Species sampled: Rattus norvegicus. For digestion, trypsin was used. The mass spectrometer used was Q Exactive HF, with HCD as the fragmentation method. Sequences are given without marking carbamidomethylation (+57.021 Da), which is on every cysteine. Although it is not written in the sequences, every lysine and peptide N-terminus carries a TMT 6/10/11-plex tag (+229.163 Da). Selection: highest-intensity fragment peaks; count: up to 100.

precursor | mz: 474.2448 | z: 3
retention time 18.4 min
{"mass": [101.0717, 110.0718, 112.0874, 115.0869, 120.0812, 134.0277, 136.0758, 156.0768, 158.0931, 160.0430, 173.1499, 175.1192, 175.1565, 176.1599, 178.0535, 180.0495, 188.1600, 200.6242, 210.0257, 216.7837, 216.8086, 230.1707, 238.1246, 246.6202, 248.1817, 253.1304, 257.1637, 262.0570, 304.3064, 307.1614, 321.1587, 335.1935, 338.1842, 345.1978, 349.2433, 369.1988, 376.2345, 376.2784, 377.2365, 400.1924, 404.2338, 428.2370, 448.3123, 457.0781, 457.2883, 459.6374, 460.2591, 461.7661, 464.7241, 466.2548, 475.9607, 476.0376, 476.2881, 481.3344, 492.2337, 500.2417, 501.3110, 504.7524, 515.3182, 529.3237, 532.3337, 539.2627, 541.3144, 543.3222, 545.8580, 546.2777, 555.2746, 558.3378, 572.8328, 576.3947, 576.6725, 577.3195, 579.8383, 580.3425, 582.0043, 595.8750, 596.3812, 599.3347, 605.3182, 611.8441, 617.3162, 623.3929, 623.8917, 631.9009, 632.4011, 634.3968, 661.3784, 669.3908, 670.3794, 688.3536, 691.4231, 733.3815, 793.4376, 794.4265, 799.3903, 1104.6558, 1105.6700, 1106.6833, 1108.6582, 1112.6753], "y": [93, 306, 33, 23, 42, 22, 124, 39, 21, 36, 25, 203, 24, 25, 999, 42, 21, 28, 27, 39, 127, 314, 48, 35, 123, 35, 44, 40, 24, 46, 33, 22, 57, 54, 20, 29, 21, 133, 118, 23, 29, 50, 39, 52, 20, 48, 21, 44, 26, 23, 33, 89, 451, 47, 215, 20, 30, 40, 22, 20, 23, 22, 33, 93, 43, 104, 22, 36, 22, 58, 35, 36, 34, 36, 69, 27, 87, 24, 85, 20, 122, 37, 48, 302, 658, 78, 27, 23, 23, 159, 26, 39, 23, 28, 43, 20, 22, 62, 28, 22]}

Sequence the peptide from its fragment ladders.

The precursor at m/z 474.2448 with charge 3+ has a neutral mass of 1419.713 Da.

Here is the y series, read from the C-terminus and starting from water plus a proton (19.018):
y1 175.1192: +156.1014 = R
y2 338.1842: +163.0650 = Y
y4 546.2777: +208.0935 = maybe A + H; order not shown
y5 617.3162: +71.0385 = A
y6 688.3536: +71.0374 = A
Difference between MH+ and the last y ion: 732.37 = an unresolved gap

Here is the b series, read from the N-terminus and starting from a proton (1.007):
b1 345.1978: +344.1905 = D with the terminal +229.16
b2 492.2337: +147.0359 = M(+15.99)
b3 605.3182: +113.0845 = L/I
b4 733.3815: +128.0633 = Q

Partial sequence: DM(ox)LQAA<gap 208.0935>YR. L = Leu or Ile.

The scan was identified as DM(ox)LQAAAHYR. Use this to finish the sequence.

AH weighs 208.096, for the gap of 208.0935.
Peptide mass: 1419.713 Da (calculated).

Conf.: high, 99%
Assignments: 101.0717 = imm. Q; 110.0718 = imm. H; 112.0874 = imm. R-NH3; 136.0758 = imm. Y; 158.0931 = y1-NH3; 175.1192 = y1; 230.1707 = intact tag; 238.1246 = y3²⁺; 321.1587 = y2-NH3; 338.1842 = y2; 345.1978 = b1; 400.1924 = y7-NH3²⁺; 428.2370 = b2-CH4SO; 492.2337 = b2; 546.2777 = y4; 577.3195 = a3; 605.3182 = b3; 617.3162 = y5; 688.3536 = y6; 733.3815 = b4; 799.3903 = y7-NH3